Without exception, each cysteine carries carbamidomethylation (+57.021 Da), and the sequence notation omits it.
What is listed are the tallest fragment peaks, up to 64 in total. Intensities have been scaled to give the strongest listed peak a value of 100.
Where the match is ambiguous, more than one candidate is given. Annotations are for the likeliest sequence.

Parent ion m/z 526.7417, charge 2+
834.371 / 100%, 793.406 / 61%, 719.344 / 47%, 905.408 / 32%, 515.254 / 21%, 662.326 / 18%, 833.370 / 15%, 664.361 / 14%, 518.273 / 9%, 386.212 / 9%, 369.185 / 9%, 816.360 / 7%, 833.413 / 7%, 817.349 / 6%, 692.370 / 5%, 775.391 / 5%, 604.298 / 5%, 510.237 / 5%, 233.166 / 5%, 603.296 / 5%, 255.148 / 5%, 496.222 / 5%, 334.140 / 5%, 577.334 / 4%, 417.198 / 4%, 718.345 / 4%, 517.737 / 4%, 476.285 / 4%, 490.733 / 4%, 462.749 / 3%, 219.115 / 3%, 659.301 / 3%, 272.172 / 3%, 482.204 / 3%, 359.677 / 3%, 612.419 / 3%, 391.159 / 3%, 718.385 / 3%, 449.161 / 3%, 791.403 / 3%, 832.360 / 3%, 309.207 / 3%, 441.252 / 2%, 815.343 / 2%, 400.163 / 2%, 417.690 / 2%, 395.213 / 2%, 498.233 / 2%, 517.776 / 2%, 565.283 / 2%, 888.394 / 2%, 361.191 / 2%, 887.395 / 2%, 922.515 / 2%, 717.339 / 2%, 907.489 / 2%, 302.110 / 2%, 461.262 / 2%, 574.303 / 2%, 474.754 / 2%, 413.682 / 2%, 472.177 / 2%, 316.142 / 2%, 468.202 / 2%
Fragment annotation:
219.115 b2
255.148 y2-17
272.172 y2
334.140 b3
369.185 y3-17
386.212 y3
391.159 b4
417.690 y7^2+
449.161 internal DGFE
498.233 y4-17
515.254 y4
517.737 p-18^2+
662.326 y5
719.344 y6
816.360 y7-18
817.349 y7-17
834.371 y7
887.395 y8-18
888.394 y8-18 isotope
905.408 y8
Putative IDs: {"FADGFENPR": 0.99}
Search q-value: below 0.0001; Order not fixed by the main ion series: P8-R9

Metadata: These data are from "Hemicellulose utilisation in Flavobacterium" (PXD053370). The sample was sourced from Flavobacterium sp. F52. The sample: material: whole cells; medium: minimal A medium with glucose. The enzyme used for digestion was trypsin. Instrument: Orbitrap Fusion.